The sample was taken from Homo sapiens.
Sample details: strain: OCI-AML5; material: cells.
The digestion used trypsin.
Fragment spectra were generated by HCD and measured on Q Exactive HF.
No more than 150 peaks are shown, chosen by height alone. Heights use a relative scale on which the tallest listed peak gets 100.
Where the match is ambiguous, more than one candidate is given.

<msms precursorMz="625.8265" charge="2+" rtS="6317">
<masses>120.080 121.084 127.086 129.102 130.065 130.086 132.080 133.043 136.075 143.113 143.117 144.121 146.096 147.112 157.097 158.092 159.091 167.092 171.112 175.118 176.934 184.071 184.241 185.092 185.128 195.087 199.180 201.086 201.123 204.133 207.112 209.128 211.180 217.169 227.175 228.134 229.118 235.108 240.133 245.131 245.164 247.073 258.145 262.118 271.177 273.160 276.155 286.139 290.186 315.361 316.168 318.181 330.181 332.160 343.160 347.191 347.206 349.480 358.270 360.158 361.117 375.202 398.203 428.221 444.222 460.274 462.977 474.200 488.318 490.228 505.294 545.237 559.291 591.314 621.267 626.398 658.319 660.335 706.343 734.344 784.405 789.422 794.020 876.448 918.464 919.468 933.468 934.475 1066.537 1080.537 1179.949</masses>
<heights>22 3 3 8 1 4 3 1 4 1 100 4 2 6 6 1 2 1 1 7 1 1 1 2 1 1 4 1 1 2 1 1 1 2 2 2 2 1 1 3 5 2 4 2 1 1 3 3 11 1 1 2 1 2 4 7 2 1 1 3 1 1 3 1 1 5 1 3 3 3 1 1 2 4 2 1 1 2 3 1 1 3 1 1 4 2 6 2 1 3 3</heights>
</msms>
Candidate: [Carbamidomethyl]-IFGGLDMLAEK
Confidence in the match: probable, 90%
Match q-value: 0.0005; From protein: Acidic leucine-rich nuclear phosphoprotein 32 family member B (ANP32B, Q92688); Location: 76-86; Protein's organism: Homo sapiens
Identified fragments:
m/z 147.112: y1
m/z 276.155: y2
m/z 347.191: y3
m/z 460.274: y4
m/z 591.314: y5
m/z 706.343: y6
m/z 876.448: y8
m/z 933.468: y9
m/z 1080.537: y10
m/z 171.112: b1
m/z 318.181: b2
m/z 375.202: b3
m/z 660.335: b6
m/z 129.102: y1-H2O
m/z 130.086: y1-NH3
m/z 258.145: y2-H2O
m/z 143.117: a1
m/z 290.186: a2
m/z 347.206: a3
m/z 185.128: internal LA
m/z 201.086: internal AE
m/z 201.123: internal LD-CO
m/z 228.134: internal GGL
m/z 229.118: internal LD
m/z 245.131: internal ML
m/z 247.073: internal DM
m/z 262.118: internal FGG
m/z 286.139: internal GLD
m/z 316.168: internal MLA
m/z 343.160: internal GGLD
m/z 360.158: internal LDM
m/z 120.080: immonium F
m/z 121.084: immonium F isotope
m/z 144.121: a1 isotope
m/z 934.475: y9 isotope